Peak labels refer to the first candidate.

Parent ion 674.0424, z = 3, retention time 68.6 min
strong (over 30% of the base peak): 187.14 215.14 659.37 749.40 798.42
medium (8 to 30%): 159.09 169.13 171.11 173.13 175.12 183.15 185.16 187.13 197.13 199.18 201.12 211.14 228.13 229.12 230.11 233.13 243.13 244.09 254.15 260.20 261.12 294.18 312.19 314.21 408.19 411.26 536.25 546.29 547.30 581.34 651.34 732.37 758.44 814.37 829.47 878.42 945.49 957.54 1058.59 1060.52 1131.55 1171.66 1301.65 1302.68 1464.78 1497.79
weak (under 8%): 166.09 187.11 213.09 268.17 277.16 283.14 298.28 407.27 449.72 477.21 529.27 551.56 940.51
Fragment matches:
| m/z | ion |
|---|---|
| 260.20 | y2 +LK |
| 546.29 | y5 +NGD |
| 659.37 | y6 +L |
| 758.44 | y7 +V |
| 829.47 | y8 +A |
| 957.54 | y9 +Q |
| 1058.59 | y10 +T |
| 1171.66 | y11 +L |
| 215.14 | b2 +TL |
| 314.21 | b3 +V |
| 411.26 | b4 +P |
| 529.27 | y5-NH3 |
| 940.51 | y9-NH3 |
| 197.13 | b2-H2O |
| 945.49 | b8-NH3 |
| 187.14 | a2 |
| 408.19 | int. PYF |
| 536.25 | int. PYFQ |
Call: TLVPYFQLTQAVLNGDLK, 99%
PTMs: none | Formula: C94H150N22O27 | Theoretical neutral mass: 2019.1041 Da

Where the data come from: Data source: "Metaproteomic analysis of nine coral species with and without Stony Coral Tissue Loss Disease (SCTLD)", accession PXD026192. Sample conditions: organism: Pseudodiploria strigosa; material: coral nubbin (tissue with skeleton). The proteins underwent trypsin digestion. MS used: Orbitrap Fusion Lumos.